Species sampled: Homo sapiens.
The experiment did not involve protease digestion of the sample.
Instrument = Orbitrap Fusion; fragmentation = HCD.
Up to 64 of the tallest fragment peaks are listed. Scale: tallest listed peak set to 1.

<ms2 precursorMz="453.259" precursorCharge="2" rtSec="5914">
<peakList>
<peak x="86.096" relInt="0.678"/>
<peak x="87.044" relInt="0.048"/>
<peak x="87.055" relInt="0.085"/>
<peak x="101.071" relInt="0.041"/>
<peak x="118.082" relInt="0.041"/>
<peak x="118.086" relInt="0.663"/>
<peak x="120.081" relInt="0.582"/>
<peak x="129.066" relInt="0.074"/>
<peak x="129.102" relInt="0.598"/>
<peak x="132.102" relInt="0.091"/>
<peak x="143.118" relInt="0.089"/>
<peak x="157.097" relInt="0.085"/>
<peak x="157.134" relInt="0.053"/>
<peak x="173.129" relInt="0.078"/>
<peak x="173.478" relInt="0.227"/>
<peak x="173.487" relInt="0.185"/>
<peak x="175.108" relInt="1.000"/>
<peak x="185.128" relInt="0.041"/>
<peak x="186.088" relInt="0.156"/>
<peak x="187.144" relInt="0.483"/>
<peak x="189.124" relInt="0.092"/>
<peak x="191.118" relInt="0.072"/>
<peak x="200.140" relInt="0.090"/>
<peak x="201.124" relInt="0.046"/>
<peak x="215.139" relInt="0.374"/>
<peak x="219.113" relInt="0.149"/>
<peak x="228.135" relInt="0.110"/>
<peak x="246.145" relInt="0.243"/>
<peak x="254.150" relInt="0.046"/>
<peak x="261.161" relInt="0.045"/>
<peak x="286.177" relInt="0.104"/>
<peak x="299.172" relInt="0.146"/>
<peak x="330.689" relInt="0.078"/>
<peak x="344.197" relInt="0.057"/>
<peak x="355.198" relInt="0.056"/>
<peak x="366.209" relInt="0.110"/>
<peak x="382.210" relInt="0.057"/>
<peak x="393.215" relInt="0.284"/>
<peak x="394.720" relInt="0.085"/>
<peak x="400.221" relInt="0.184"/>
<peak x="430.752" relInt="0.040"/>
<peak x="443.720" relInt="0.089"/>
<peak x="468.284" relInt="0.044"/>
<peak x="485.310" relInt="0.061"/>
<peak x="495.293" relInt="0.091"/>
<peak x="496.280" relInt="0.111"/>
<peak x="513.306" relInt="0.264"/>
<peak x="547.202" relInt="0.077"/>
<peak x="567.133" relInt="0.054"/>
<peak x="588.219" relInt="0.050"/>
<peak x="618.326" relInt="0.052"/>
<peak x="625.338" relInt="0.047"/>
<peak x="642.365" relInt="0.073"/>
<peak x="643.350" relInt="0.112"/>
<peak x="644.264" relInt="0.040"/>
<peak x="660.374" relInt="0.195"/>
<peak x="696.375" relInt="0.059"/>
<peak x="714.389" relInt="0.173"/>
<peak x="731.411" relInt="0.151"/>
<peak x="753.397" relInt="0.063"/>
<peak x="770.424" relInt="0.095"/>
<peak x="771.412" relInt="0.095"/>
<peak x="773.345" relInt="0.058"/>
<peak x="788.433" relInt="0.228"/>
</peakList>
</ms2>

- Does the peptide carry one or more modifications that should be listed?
  No modifications to list.

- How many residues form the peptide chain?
  9 residues.

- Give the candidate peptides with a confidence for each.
  TLANIFAGV (95%)

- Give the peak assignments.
  175.108 -> y2, 86.096 -> immonium L/I, 118.086 -> y1, 120.081 -> immonium F, 187.144 -> a2, 215.139 -> b2, 393.215 -> y4, 513.306 -> b5, 246.145 -> y3, 788.433 -> b8, 660.374 -> b6, 400.221 -> b4, 714.389 -> b7-NH3, 186.088 -> int(AN), 731.411 -> b7, 219.113 -> int(FA), 299.172 -> int(LAN), 643.350 -> b6-NH3, 496.280 -> b5-NH3, 228.135 -> y3-H2O, 286.177 -> b3, 770.424 -> b8-H2O, 771.412 -> b8-NH3, 495.293 -> b5-H2O, 157.097 -> y2-H2O, 87.055 -> immonium N, 129.066 -> int(AG), 642.365 -> b6-H2O, 191.118 -> int(FA-CO), 485.310 -> a5, 382.210 -> b4-H2O, 157.134 -> int(LA-CO), 261.161 -> int(IF), 101.071 -> int(AG-CO), 185.128 -> int(LA)

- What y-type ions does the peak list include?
  y1, y2, y3 and y4.

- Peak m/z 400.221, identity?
  m/z 400.221 corresponds to b4, i.e. the first 4 residues (TLAN), charge 1+.

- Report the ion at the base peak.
  At m/z 175.108 the ion is y2, which denotes the last 2 residues (GV), charge 1+.

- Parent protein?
  GTP-binding protein GEM (GEM, P55040), residues 90 to 98.